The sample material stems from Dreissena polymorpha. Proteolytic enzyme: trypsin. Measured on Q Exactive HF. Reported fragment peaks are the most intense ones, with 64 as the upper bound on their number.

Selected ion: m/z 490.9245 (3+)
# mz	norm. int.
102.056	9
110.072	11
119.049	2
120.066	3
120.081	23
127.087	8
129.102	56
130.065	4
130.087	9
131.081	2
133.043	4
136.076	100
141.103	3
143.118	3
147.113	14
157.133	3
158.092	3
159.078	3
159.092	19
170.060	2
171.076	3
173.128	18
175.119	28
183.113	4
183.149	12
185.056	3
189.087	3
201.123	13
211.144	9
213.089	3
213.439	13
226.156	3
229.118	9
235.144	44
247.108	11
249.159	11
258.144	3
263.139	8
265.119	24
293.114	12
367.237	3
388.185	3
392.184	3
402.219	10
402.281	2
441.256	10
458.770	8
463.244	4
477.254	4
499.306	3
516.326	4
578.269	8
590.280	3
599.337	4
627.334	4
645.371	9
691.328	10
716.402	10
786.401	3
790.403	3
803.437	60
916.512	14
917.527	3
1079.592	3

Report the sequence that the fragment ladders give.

Precursor m/z = 490.9245, charge = 3+, neutral mass = 1469.752 Da.

Here is the y series, read from the C-terminus and starting from water plus a proton (19.018):
y1 175.119: +156.101 = R
y3 402.281: +227.162 = possibly K + V
y4 516.326: +114.045 = N
y5 645.371: +129.045 = E
y6 716.402: +71.031 = A
y7 803.437: +87.035 = S
y8 916.512: +113.075 = L/I
y9 1079.592: +163.080 = Y
Intact peptide (MH+) less the final y ion: 391.17 = an unassigned stretch

b series, reading in from the N-terminus, initial value a proton (1.007):
b2 263.139: +262.132 = possibly V + Y
b3 392.184: +129.045 = E

Reading, N- to C-terminus: [gap 262.132]EYLSAEN[gap 227.162]R (unresolved stretches are given as masses). Leu and Ile weigh the same, so both are written L.

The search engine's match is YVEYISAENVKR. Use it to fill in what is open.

262.132: YV, 262.132 by calculation
227.162: VK, 227.163 by calculation
Total: 1469.751 Da calculated, 1469.752 Da from the precursor.

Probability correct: 99%
Fragment matches:
175.119: y1+
402.281: y3+
516.326: y4+
645.371: y5+
716.402: y6+
803.437: y7+
402.219: y7++
916.512: y8+
458.770: y8++
1079.592: y9+
263.139: b2+
392.184: b3+
158.092: y1-NH3+
499.306: y4-NH3+
786.401: y7-NH3+
235.144: a2+
131.081: int SA-CO
159.078: int SA
173.128: int IS-CO
183.113: int IS-H2O
201.123: int IS
229.118: int VE
265.119: int EY-CO
293.114: int EY
102.056: imm. E
136.076: imm. Y